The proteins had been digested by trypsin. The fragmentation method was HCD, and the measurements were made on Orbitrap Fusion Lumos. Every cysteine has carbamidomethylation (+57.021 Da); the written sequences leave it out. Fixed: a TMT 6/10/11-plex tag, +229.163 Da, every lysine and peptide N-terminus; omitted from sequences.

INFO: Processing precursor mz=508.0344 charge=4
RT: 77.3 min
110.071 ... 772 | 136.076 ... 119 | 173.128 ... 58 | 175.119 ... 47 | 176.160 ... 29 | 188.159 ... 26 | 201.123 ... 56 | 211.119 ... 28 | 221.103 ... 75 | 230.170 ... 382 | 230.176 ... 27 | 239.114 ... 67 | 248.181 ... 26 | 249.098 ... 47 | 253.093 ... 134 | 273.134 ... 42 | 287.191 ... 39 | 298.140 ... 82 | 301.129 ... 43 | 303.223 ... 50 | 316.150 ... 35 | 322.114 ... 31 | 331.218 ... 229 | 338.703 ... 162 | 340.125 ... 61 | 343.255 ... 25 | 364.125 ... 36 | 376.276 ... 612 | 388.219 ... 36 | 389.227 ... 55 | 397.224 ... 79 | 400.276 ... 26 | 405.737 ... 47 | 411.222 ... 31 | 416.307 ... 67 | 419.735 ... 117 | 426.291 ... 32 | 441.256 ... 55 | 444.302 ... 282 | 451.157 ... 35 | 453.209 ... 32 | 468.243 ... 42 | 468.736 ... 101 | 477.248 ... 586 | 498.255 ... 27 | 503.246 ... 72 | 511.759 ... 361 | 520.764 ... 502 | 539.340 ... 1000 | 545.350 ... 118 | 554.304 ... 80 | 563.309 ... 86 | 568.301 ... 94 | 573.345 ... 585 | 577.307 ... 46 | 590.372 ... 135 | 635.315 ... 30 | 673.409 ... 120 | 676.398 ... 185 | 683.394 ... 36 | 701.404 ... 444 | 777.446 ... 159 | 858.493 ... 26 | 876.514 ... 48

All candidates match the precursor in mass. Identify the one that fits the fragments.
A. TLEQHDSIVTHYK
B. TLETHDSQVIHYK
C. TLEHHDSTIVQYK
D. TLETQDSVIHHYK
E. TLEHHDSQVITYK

Answer: A
How many b and y ions match? 15 for A, 7 for B, 5 for C, 7 for D and 5 for E.

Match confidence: high, 99%
Peak identities:
- 110.07: imm H
- 136.08: imm Y
- 173.13: internal SI-CO
- 201.12: internal SI
- 211.12: internal TH-CO
- 221.10: internal TH-H2O
- 230.17: cleaved tag
- 239.11: internal TH
- 253.09: internal HD
- 273.13: internal HY-CO
- 298.14: internal DSI-H2O
- 301.13: internal HY
- 303.22: a1
- 316.15: internal DSI
- 322.11: internal HDS-H2O
- 331.22: b1
- 338.70: y3(2+)
- 340.13: internal HDS
- 376.28: y1
- 389.23: y4(2+)
- 411.22: b5-NH3(2+)
- 416.31: a2
- 419.74: b5(2+)
- 426.29: b2-H2O
- 444.30: b2
- 453.21: internal HDSI
- 468.24: b6-H2O(2+)
- 468.74: b6-NH3(2+)
- 477.25: b6(2+)
- 511.76: b7-H2O(2+)
- 520.76: b7(2+)
- 539.34: y2
- 545.35: a3
- 568.30: b8-H2O(2+)
- 573.35: b3
- 577.31: b8(2+)
- 673.41: a4
- 676.40: y3
- 683.39: b4-H2O
- 701.40: b4
- 777.45: y4
- 876.51: y5